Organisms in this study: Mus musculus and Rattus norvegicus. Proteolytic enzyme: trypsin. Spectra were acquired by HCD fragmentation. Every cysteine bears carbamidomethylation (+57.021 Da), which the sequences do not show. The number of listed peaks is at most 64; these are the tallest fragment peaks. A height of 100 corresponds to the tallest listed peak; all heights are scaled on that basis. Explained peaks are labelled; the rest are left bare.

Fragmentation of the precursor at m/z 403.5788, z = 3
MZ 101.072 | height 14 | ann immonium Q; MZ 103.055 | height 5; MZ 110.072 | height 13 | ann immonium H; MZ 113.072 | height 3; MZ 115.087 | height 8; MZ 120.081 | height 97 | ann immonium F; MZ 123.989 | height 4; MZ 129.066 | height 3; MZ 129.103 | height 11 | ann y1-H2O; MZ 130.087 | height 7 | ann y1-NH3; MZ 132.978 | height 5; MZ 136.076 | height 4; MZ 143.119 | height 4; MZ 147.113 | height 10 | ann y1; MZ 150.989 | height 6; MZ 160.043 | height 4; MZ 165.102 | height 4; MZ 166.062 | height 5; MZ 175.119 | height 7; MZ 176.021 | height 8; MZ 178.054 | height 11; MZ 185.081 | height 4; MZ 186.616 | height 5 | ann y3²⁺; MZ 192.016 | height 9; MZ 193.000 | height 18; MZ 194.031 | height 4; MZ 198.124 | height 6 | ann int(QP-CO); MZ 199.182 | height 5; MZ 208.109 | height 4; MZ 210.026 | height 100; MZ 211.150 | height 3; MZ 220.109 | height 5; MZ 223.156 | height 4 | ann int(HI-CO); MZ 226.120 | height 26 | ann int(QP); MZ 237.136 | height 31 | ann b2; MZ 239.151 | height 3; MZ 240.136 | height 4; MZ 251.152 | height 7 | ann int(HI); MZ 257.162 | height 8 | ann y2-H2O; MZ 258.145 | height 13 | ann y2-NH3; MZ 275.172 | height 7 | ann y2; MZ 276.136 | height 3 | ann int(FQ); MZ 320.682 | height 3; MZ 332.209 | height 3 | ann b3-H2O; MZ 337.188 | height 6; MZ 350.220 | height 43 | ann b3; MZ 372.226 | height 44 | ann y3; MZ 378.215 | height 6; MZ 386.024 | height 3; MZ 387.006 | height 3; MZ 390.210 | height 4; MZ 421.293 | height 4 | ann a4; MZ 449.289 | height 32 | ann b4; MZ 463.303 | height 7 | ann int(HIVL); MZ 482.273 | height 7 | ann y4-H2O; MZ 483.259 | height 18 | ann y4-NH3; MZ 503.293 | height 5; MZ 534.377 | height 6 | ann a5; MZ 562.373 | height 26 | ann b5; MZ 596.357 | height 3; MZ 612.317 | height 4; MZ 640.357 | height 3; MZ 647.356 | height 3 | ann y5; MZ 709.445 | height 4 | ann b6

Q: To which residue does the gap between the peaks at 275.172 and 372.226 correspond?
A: That is a gap of 97.054, so it matches proline (P) (residue mass 97.053).

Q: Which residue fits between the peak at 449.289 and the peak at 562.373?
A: It works out to 113.084, which fits leucine or isoleucine (L/I) (residue mass 113.084).

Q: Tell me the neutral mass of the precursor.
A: In daltons, 1207.715, from (m/z − 1.00728) × 3.

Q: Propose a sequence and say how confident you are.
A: VHIVLFQPQK, probability 99%